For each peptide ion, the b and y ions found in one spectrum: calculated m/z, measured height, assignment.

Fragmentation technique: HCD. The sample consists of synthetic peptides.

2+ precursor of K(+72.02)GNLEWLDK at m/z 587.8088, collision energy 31
147.1128/93.3 <y1>
258.1448/50.3 <b2>
262.1397/100.0 <y2>
372.1878/99.7 <b3>
375.2238/74.7 <y3>
400.7005/3.5 <b6^2>
457.2425/1.0 <b7^2>
459.2400/2.4 <y7^2>
485.2718/18.7 <b4>
561.3031/68.5 <y4>
614.3144/10.1 <b5>
690.3457/49.9 <y5>
800.3937/10.2 <b6>
803.4298/40.3 <y6>
913.4778/14.3 <b7>
917.4727/46.7 <y7>
974.4942/57.5 <y8>

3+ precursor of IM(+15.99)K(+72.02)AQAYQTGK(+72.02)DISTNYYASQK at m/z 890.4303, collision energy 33
147.1128/13.3 <y1>
181.6053/2.0 <y3^2>
261.1267/14.9 <b2>
275.1714/9.2 <y2>
330.6729/4.8 <b5^2>
362.2034/45.3 <y3>
366.1915/5.6 <b6^2>
380.1872/1.5 <y6^2>
433.2405/36.8 <y4>
461.2428/31.5 <b3>
531.2485/1.9 <y9^2>
532.2800/23.2 <b4>
562.2762/2.5 <b9^2>
596.3038/29.8 <y5>
660.3385/21.7 <b5>
731.3756/45.4 <b6>
759.3672/20.7 <y6>
873.4101/22.4 <y7>
894.4390/23.1 <b7>
974.4578/35.9 <y8>
1005.4762/1.9 <y17^2>
1022.4976/13.3 <b8>
1061.4899/100.0 <y9>
1123.5452/7.4 <b9>
1174.5739/29.5 <y10>
1180.5667/7.6 <b10>
1289.6008/45.4 <y11>
1489.7169/7.8 <y12>
1495.7097/2.5 <b12>
1546.7384/12.7 <y13>
1647.7860/8.8 <y14>

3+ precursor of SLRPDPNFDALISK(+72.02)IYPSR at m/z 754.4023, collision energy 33
175.1190/13.0 <y1>
201.1234/5.0 <b2>
262.1510/3.6 <y2>
318.1792/5.0 <y5^2>
357.2245/10.2 <b3>
359.2037/57.8 <y3>
390.7036/3.3 <b7^2>
418.2372/2.3 <y6^2>
461.7533/2.7 <y7^2>
464.2378/5.8 <b8^2>
518.2953/0.7 <y8^2>
521.7513/15.1 <b9^2>
522.2671/66.8 <y4>
557.2698/24.5 <b10^2>
569.3042/40.9 <b5>
613.8118/7.5 <b11^2>
635.3511/47.4 <y5>
666.3569/2.0 <b6>
713.8699/1.0 <b13^2>
780.3999/18.5 <b7>
813.9279/1.8 <b14^2>
835.4672/26.0 <y6>
922.4993/100.0 <y7>
927.4683/4.4 <b8>
1035.5834/44.8 <y8>
1042.4952/26.3 <b9>
1113.5323/46.5 <b10>
1148.6674/9.9 <y9>
1219.7045/5.5 <y10>
1226.6165/39.0 <b11>
1334.7314/5.2 <y11>
1339.7004/9.6 <b12>
1426.7325/11.6 <b13>
1626.8486/2.2 <b14>

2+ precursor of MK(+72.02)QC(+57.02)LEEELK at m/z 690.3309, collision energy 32
147.1128/100.0 <y1>
260.1969/38.0 <y2>
332.1638/90.9 <b2>
389.2395/23.0 <y3>
431.6935/25.9 <b6^2>
460.2224/26.1 <b3>
460.7233/8.0 <y7^2>
518.2820/64.9 <y4>
647.3246/61.3 <y5>
760.4087/41.0 <y6>
991.4223/1.7 <b7>

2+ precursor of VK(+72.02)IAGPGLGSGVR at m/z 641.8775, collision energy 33
175.1190/13.0 <y1>
274.1874/0.8 <y2>
300.1918/80.6 <b2>
331.2088/1.1 <y3>
371.7140/3.5 <y8^2>
400.2247/1.7 <y9^2>
413.2758/16.8 <b3>
418.2408/1.8 <y4>
475.2623/6.4 <y5>
484.3130/4.0 <b4>
588.3464/2.7 <y6>
592.3433/1.3 <y12^2>
645.3679/2.5 <y7>
742.4206/31.2 <y8>
799.4421/54.2 <y9>
870.4792/92.1 <y10>
983.5632/100.0 <y11>
1183.6793/1.9 <y12>

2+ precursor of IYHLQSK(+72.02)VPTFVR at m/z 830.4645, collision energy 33
175.1190/23.6 <y1>
274.1874/3.6 <y2>
277.1547/2.2 <b2>
414.2136/100.0 <b3>
421.2558/4.2 <y3>
527.2977/15.6 <b4>
619.3562/44.4 <y5>
655.3562/7.4 <b5>
692.3908/40.3 <y11^2>
718.4246/15.3 <y6>
742.3882/3.2 <b6>
773.9225/10.3 <y12^2>
918.5407/17.2 <y7>
942.5043/2.7 <b7>
1005.5728/52.1 <y8>
1041.5728/8.2 <b8>
1133.6313/85.8 <y9>
1246.7155/61.1 <y10>
1383.7743/9.3 <y11>

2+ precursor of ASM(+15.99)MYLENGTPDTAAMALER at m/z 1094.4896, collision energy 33
175.1190/27.6 <y1>
304.1616/10.7 <y2>
306.1118/40.3 <b3>
417.2456/4.7 <y3>
437.1523/16.9 <b4>
488.2827/12.1 <y4>
600.2156/10.4 <b5>
619.3232/10.6 <y5>
690.3604/8.3 <y6>
713.2997/7.1 <b6>
761.3975/6.1 <y7>
862.4451/38.5 <y8>
1074.5248/100.0 <y10>
1175.5725/14.0 <y11>
1232.5940/39.1 <y12>
1346.6368/43.8 <y13>
1475.6794/36.4 <y14>
1588.7635/30.0 <y15>
1751.8269/9.4 <y16>

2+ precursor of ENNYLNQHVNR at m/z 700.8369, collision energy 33
175.1190/34.8 <y1>
244.0928/31.9 <b2>
289.1619/40.3 <y2>
358.1357/29.7 <b3>
384.1990/5.2 <y6^2>
388.2303/31.2 <y3>
440.7410/9.4 <y7^2>
521.1990/9.9 <b4>
522.2727/10.6 <y8^2>
525.2892/47.9 <y4>
579.2941/4.2 <y9^2>
634.2831/3.0 <b5>
636.3156/14.8 <y10^2>
653.3478/33.3 <y5>
767.3907/100.0 <y6>
876.3846/3.5 <b7>
880.4748/88.4 <y7>
1013.4435/3.3 <b8>
1043.5381/37.0 <y8>
1157.5811/19.0 <y9>

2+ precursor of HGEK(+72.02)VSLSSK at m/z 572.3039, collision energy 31
147.1128/91.9 <y1>
195.0876/91.8 <b2>
234.1448/100.0 <y2>
312.1610/22.1 <b5^2>
321.1768/84.4 <y3>
324.1302/22.2 <b3>
355.6770/13.6 <b6^2>
410.7424/3.7 <y7^2>
434.2609/16.1 <y4>
455.7351/10.0 <b8^2>
521.2930/58.6 <y5>
524.2463/37.9 <b4>
620.3614/24.9 <y6>
623.3148/68.3 <b5>
710.3468/42.6 <b6>
820.4775/19.4 <y7>
823.4308/20.2 <b7>
910.4629/19.6 <b8>
949.5201/39.9 <y8>
997.4949/11.1 <b9>
1006.5415/97.3 <y9>

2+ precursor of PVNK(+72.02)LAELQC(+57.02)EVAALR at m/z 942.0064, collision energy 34
175.1190/100.0 <y1>
197.1284/46.2 <b2>
288.2030/10.8 <y2>
311.1714/58.9 <b3>
430.2773/16.3 <y4>
511.2875/65.7 <b4>
529.3456/12.8 <y5>
624.3715/16.8 <b5>
686.8663/16.5 <y12^2>

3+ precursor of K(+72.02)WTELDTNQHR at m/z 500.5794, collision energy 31
156.5926/2.5 <y2^2>
175.1190/100.0 <y1>
220.6219/1.6 <y3^2>
277.6433/8.4 <y4^2>
309.1501/2.2 <b4^2>
312.1779/20.8 <y2>
328.1672/4.0 <y5^2>
385.6806/7.9 <y6^2>
387.2027/17.2 <b2>
423.2056/5.1 <b6^2>
440.2365/18.3 <y3>
442.2227/12.4 <y7^2>
488.2504/10.1 <b3>
506.7440/12.7 <y8^2>
530.7509/1.1 <b8^2>
554.2794/15.4 <y4>
557.2678/29.5 <y9^2>
617.2930/6.3 <b4>
650.3074/5.2 <y10^2>
655.3270/24.0 <y5>
663.3097/3.5 <b10^2>
730.3770/5.3 <b5>
770.3540/33.6 <y6>
845.4039/1.9 <b6>
883.4380/11.7 <y7>
1012.4807/5.4 <y8>
1113.5283/0.6 <y9>

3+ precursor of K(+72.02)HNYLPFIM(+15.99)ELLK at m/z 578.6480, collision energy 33
147.1128/9.1 <y1>
226.6162/1.5 <b3^2>
260.1969/6.5 <y2>
308.1479/3.5 <b4^2>
338.1823/42.9 <b2>
364.6899/1.0 <b5^2>
373.2809/3.7 <y3>
381.7251/1.8 <y6^2>
413.2163/2.1 <b6^2>
452.2252/40.3 <b3>
502.3235/6.7 <y4>
503.7857/27.8 <y8^2>
615.2885/100.0 <b4>
649.3589/18.8 <y5>
728.3726/49.8 <b5>
762.4430/31.2 <y6>
909.5114/18.7 <y7>
972.4938/7.1 <b7>
1006.5641/44.6 <y8>
1085.5779/1.3 <b8>

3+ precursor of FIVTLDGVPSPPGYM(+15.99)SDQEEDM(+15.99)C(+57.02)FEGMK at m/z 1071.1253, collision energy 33
147.1128/59.2 <y1>
261.1598/9.9 <b2>
278.1533/100.0 <y2>
574.3599/9.6 <b5>